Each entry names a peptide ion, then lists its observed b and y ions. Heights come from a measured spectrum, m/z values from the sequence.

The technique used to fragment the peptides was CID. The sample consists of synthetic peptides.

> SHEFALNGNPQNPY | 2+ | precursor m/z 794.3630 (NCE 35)
m/z 279.134, Int. 42 y2;
m/z 354.141, Int. 2 b3;
m/z 393.177, Int. 12 y3;
m/z 485.723, Int. 2 b9++;
m/z 501.209, Int. 5 b4;
m/z 521.235, Int. 2 y4;
m/z 572.246, Int. 9 b5;
m/z 598.278, Int. 2 b11++;
m/z 618.288, Int. 57 y5;
m/z 655.300, Int. 15 b12++;
m/z 685.330, Int. 23 b6;
m/z 703.826, Int. 19 b13++;
m/z 732.331, Int. 5 y6;
m/z 799.373, Int. 2 b7;
m/z 856.395, Int. 7 b8;
m/z 903.396, Int. 17 y8;
m/z 970.438, Int. 77 b9;
m/z 1016.480, Int. 7 y9;
m/z 1067.490, Int. 2 b10;
m/z 1087.517, Int. 4 y10;
m/z 1195.549, Int. 21 b11;
m/z 1234.585, Int. 1 y11;
m/z 1309.592, Int. 100 b12

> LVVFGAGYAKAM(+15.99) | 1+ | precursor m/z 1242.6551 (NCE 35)
m/z 365.185, Int. 1 y3;
m/z 436.222, Int. 3 y4;
m/z 516.318, Int. 1 b5;
m/z 587.355, Int. 3 b6;
m/z 599.286, Int. 4 y5;
m/z 644.377, Int. 5 b7;
m/z 656.307, Int. 6 y6;
m/z 727.344, Int. 5 y7;
m/z 784.366, Int. 9 y8;
m/z 807.440, Int. 22 b8;
m/z 878.477, Int. 28 b9;
m/z 931.434, Int. 17 y9;
m/z 1006.572, Int. 15 b10;
m/z 1030.503, Int. 15 y10;
m/z 1077.609, Int. 100 b11

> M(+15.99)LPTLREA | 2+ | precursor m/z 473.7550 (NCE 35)
m/z 219.098, Int. 2 y2;
m/z 244.645, Int. 2 y4++;
m/z 261.127, Int. 26 b2;
m/z 343.695, Int. 17 y6++;
m/z 375.199, Int. 4 y3;
m/z 400.237, Int. 1 y7++;
m/z 429.231, Int. 15 b7++;
m/z 459.227, Int. 2 b4;
m/z 488.283, Int. 2 y4;
m/z 572.311, Int. 2 b5;
m/z 589.330, Int. 2 y5;
m/z 686.383, Int. 100 y6;
m/z 728.412, Int. 3 b6

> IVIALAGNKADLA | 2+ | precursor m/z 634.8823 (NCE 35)
m/z 203.139, Int. 4 y2;
m/z 213.160, Int. 3 b2;
m/z 318.166, Int. 1 y3;
m/z 326.244, Int. 3 b3;
m/z 380.203, Int. 1 y8++;
m/z 389.203, Int. 2 y4;
m/z 397.281, Int. 7 b4;
m/z 440.784, Int. 3 b9++;
m/z 472.264, Int. 1 y10++;
m/z 476.303, Int. 5 b10++;
m/z 510.365, Int. 13 b5;
m/z 517.298, Int. 5 y5;
m/z 528.806, Int. 4 y11++;
m/z 533.816, Int. 46 b11++;
m/z 578.340, Int. 10 y12++;
m/z 581.402, Int. 43 b6;
m/z 590.358, Int. 100 b12++;
m/z 688.362, Int. 23 y7;
m/z 752.466, Int. 4 b8;
m/z 759.400, Int. 14 y8;
m/z 872.484, Int. 8 y9;
m/z 880.561, Int. 8 b9;
m/z 943.521, Int. 3 y10;
m/z 951.599, Int. 10 b10;
m/z 1056.605, Int. 3 y11;
m/z 1066.625, Int. 58 b11

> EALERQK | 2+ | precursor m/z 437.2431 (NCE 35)
m/z 147.113, Int. 8 y1;
m/z 201.087, Int. 5 b2;
m/z 275.171, Int. 4 y2;
m/z 280.661, Int. 1 y4++;
m/z 314.171, Int. 1 b3;
m/z 337.203, Int. 11 y5++;
m/z 364.190, Int. 6 b6++;
m/z 372.722, Int. 14 y6++;
m/z 431.272, Int. 100 y3;
m/z 443.214, Int. 2 b4;
m/z 560.315, Int. 9 y4;
m/z 599.315, Int. 5 b5;
m/z 673.399, Int. 5 y5;
m/z 727.373, Int. 5 b6;
m/z 744.436, Int. 2 y6

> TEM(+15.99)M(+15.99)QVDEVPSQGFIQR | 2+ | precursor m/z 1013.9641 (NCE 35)
m/z 416.262, Int. 3 y3;
m/z 563.330, Int. 6 y4;
m/z 620.352, Int. 9 y5;
m/z 653.227, Int. 2 b5;
m/z 687.854, Int. 1 y12++;
m/z 748.410, Int. 3 y6;
m/z 751.884, Int. 2 y13++;
m/z 752.295, Int. 5 b6;
m/z 835.442, Int. 2 y7;
m/z 867.322, Int. 5 b7;
m/z 898.919, Int. 6 y15++;
m/z 932.495, Int. 100 y8;
m/z 963.440, Int. 3 y16++;
m/z 996.365, Int. 13 b8;
m/z 1031.563, Int. 17 y9;
m/z 1095.433, Int. 40 b9;
m/z 1160.606, Int. 4 y10;
m/z 1192.486, Int. 2 b10;
m/z 1275.633, Int. 11 y11;
m/z 1279.518, Int. 5 b11;
m/z 1374.701, Int. 2 y12;
m/z 1407.577, Int. 3 b12;
m/z 1464.598, Int. 7 b13;
m/z 1502.760, Int. 1 y13;
m/z 1611.667, Int. 3 b14;
m/z 1724.751, Int. 1 b15

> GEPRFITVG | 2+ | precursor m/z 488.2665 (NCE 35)
m/z 175.108, Int. 8 y2;
m/z 187.071, Int. 7 b2;
m/z 276.155, Int. 10 y3;
m/z 389.239, Int. 2 y4;
m/z 395.235, Int. 54 y7++;
m/z 401.216, Int. 5 b7++;
m/z 440.225, Int. 2 b4;
m/z 450.751, Int. 100 b8++;
m/z 587.294, Int. 2 b5;
m/z 692.409, Int. 1 y6;
m/z 700.378, Int. 27 b6;
m/z 789.462, Int. 21 y7;
m/z 801.425, Int. 24 b7

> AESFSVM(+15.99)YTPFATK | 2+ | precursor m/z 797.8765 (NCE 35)
m/z 248.160, Int. 4 y2;
m/z 288.119, Int. 3 b3;
m/z 319.198, Int. 7 y3;
m/z 435.187, Int. 3 b4;
m/z 466.266, Int. 2 y4;
m/z 487.736, Int. 2 y8++;
m/z 522.219, Int. 3 b5;
m/z 537.270, Int. 3 y9++;
m/z 563.319, Int. 100 y5;
m/z 580.786, Int. 6 y10++;
m/z 621.288, Int. 10 b6;
m/z 654.321, Int. 13 y11++;
m/z 664.366, Int. 41 y6;
m/z 697.837, Int. 30 y12++;
m/z 762.358, Int. 3 y13++;
m/z 768.323, Int. 8 b7;
m/z 827.430, Int. 41 y7;
m/z 931.387, Int. 12 b8;
m/z 974.465, Int. 84 y8;
m/z 1032.434, Int. 28 b9;
m/z 1073.534, Int. 27 y9;
m/z 1129.487, Int. 1 b10;
m/z 1160.566, Int. 41 y10;
m/z 1276.555, Int. 6 b11;
m/z 1307.634, Int. 6 y11;
m/z 1347.593, Int. 11 b12;
m/z 1394.666, Int. 5 y12;
m/z 1448.640, Int. 8 b13

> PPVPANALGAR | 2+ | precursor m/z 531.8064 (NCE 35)
m/z 175.119, Int. 2 y1;
m/z 195.113, Int. 4 b2;
m/z 294.181, Int. 18 b3;
m/z 303.178, Int. 2 y3;
m/z 385.219, Int. 31 y8++;
m/z 416.262, Int. 2 y4;
m/z 434.754, Int. 6 y9++;
m/z 483.280, Int. 8 y10++;
m/z 487.299, Int. 3 y5;
m/z 601.342, Int. 4 y6;
m/z 672.379, Int. 4 y7;
m/z 760.435, Int. 1 b8;
m/z 769.432, Int. 100 y8;
m/z 868.500, Int. 11 y9;
m/z 888.494, Int. 2 b10;
m/z 965.553, Int. 12 y10

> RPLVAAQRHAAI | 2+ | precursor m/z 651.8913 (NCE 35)
m/z 254.161, Int. 4 b2;
m/z 411.235, Int. 25 y4;
m/z 446.777, Int. 35 b8++;
m/z 466.314, Int. 12 b4;
m/z 468.772, Int. 2 y9++;
m/z 515.307, Int. 14 b9++;
m/z 525.314, Int. 13 y10++;
m/z 537.351, Int. 13 b5;
m/z 550.825, Int. 21 b10++;
m/z 567.336, Int. 7 y5;
m/z 573.841, Int. 49 y11++;
m/z 586.344, Int. 91 b11++;
m/z 608.388, Int. 31 b6;
m/z 695.395, Int. 9 y6;
m/z 736.446, Int. 16 b7;
m/z 766.432, Int. 8 y7;
m/z 837.469, Int. 31 y8;
m/z 892.548, Int. 27 b8;
m/z 936.537, Int. 22 y9;
m/z 1049.621, Int. 13 y10;
m/z 1146.674, Int. 100 y11